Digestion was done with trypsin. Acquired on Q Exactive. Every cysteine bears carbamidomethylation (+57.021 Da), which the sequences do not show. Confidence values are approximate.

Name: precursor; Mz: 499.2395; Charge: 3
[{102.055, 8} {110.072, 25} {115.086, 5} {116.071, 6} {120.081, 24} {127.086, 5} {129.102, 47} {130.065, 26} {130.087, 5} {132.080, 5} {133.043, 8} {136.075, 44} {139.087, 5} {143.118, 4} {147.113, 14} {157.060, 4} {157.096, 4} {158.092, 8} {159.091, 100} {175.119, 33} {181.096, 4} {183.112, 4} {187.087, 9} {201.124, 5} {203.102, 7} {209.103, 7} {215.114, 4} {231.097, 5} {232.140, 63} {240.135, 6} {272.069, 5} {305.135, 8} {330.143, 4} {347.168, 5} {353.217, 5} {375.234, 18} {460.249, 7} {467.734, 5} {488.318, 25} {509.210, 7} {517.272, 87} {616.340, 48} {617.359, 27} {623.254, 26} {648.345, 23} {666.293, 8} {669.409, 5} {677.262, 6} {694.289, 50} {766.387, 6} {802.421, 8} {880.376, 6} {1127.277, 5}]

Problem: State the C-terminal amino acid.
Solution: R, arginine.

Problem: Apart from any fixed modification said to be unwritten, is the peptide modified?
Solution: No.

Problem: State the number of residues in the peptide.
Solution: It has 14 residues.

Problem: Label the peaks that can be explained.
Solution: [(175.119, "y1 +R"), (232.140, "y2 +G"), (347.168, "y3 +D"), (460.249, "y4 +I"), (517.272, "y5 +G"), (616.340, "y6 +V"), (802.421, "y7 +W"), (209.103, "b2 +HA"), (509.210, "b5 +NGE"), (623.254, "b6 +N"), (694.289, "b7 +A"), (880.376, "b8 +W"), (158.092, "y1-NH3"), (215.114, "y2-NH3"), (330.143, "y3-NH3"), (305.135, "b3-H2O"), (677.262, "b7-NH3"), (666.293, "a7"), (129.102, "internal VG-CO"), (157.096, "internal VG"), (102.055, "imm(E)"), (110.072, "imm(H)"), (159.091, "imm(W)")]

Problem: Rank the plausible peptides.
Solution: HANGENAWVGIDGR (0.99)

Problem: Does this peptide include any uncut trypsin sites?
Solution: Zero missed sites.